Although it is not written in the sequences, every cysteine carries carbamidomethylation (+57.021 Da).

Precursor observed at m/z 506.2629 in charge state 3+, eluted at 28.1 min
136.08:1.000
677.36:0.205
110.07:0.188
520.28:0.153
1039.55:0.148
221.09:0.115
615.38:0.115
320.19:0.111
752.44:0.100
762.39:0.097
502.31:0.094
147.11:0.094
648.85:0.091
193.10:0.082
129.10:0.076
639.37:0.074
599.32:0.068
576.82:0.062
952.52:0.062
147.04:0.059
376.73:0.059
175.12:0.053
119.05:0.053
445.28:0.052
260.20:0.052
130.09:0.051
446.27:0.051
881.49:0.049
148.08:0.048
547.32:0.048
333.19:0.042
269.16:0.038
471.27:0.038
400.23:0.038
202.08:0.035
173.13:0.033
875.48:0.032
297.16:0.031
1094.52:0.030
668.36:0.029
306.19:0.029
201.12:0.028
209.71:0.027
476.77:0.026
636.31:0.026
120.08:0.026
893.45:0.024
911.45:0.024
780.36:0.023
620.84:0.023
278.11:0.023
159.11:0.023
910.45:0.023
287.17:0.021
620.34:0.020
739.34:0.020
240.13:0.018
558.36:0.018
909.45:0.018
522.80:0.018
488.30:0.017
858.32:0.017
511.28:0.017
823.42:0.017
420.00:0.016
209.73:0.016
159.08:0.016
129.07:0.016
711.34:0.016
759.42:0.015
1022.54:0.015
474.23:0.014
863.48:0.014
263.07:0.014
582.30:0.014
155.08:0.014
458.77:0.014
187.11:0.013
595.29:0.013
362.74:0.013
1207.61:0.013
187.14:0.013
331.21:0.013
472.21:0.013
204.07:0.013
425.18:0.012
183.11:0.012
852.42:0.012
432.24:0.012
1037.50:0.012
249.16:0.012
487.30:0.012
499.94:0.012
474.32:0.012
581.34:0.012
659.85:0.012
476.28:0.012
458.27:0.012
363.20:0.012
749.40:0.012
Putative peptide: YGGSISAEHGIGQLK
ID confidence: 99%
Close rivals: -
Molecular formula: C66H105N19O22 | Precursor mass error: -0.8 ppm | Matched intensity: 63% | Bonds covered: 13 of 14 | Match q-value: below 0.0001 | Organism: Cupriavidus necator
Peak identities:
110.07 imm(H)
129.10 y1-H2O
130.09 y1-NH3
136.08 imm(Y)
147.11 y1
159.08 int SA
173.13 int SI-CO
183.11 int SI-H2O
193.10 a2
201.12 int SI
202.08 int GGS
221.09 b2
260.20 y2
278.11 b3
376.73 y7++
425.18 int SAEH
432.24 y8-H2O++
445.28 y4
476.77 y9++
511.28 y10-H2O++
520.28 y10++
558.36 y5
576.82 y11++
615.38 y6
620.34 y12++
620.84 y12++ iso1
648.85 y13++
668.36 y14-H2O++
677.36 y14++
752.44 y7
863.48 y8-H2O
881.49 y8
952.52 y9
1039.55 y10

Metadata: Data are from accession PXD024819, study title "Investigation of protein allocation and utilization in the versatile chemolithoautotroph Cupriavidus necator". Species: Cupriavidus necator H16. Sample conditions: strain: H16 (DSM 428); genome: GCA_000009285.2; material: whole cells; setting: chemostat steady state; medium: minimal medium, ammonium limitation (fructose carbon source); dilution rate: 0.20 per hour. Cleavage enzyme: trypsin. Fragmentation was carried out by HCD, with Q Exactive HF as the instrument.